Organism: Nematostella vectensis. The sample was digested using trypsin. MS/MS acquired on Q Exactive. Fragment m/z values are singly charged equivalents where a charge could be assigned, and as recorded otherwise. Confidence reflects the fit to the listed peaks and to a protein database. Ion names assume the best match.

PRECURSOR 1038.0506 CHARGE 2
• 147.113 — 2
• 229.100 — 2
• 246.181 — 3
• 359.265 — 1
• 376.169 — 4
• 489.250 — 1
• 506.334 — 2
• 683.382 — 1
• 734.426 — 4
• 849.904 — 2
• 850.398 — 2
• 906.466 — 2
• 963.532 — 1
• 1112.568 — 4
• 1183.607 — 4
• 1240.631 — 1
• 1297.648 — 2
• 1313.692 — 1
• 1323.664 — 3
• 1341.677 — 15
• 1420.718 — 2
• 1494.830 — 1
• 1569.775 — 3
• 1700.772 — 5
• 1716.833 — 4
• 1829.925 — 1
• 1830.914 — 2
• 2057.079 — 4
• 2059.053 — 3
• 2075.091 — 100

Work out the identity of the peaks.
precursor+ 2075.091 | b13+ 1341.677 | y6+ 734.426 | b16+ 1716.833 | b11+ 1183.607 | b10+ 1112.568 | int PMF 376.169 | b15+ 1569.775 | y2+ 246.181 | b13-H2O+ 1323.664 | b14-H2O+ 1420.718 | b17-H2O++ 906.466 | y1+ 147.113 | b17+ M+1 1830.914 | y4+ 506.334 | b6+ 683.382 | int PMFI 489.250 | b12+ 1240.631 | y3+ 359.265 | b17+ 1829.925 | y9+ 963.532

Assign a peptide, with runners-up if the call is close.
RGQVLEESNVAGTPMFIVK (prob. 99%)

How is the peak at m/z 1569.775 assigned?
Peak m/z 1569.775 -> b15+: the first 15 residues (RGQVLEESNVAGTPM), charge 1+.